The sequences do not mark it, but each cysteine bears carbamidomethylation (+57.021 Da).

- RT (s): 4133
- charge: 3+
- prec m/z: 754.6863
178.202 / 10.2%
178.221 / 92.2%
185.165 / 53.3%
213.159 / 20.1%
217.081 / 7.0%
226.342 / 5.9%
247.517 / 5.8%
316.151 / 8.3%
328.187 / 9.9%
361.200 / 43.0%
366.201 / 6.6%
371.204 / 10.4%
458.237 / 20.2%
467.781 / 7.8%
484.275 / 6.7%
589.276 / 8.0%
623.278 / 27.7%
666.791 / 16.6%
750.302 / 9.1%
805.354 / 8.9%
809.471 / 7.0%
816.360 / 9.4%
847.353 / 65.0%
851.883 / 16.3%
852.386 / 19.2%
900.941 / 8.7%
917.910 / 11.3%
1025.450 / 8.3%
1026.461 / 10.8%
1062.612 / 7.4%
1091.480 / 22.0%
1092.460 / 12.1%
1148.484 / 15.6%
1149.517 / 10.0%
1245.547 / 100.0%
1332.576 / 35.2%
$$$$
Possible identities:
- LVDTMAGK[+114.0429]SPGPFPNCDWR | 99%
Modifications: a diglycine remnant of ubiquitin on K8
Mass error: +0.6 ppm
Cleavages seen: 11 of 18
Protein match: Mediator of RNA polymerase II transcription subunit 23 (MED23, Q9ULK4)
Observed mass: 2261.037 Da
Stretches of unproven order: L1-V2, T4-M5, G7-K8, P12-F13, N15-D17, W18-R19
Fragment ions: 1245.547: y10, 847.353: y6, 185.165: a2, 361.200: y2, 1332.576: y11, 623.278: y10²⁺, 1091.480: y8, 458.237: internal AGK[+114.0429]S, 213.159: b2, 852.386: y14²⁺ M+1, 666.791: y11²⁺, 851.883: y14²⁺, 1148.484: y9, 371.204: internal AGK[+114.0429], 328.187: b3, 816.360: y13²⁺, 750.302: y5, 1025.450: y17²⁺, 316.151: internal VDT, 217.081: internal DT

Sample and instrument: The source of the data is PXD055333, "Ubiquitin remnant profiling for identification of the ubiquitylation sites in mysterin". Sample organism: Homo sapiens. Sample details: strain: HEK293T; material: cells; genotype: mysterin RZ finger mutant (H4509A) overexpression; extract: K-ε-GG ubiquitin remnant peptide enrichment. The enzyme used for digestion was trypsin. Which instrument and fragmentation? Orbitrap Fusion Lumos and HCD.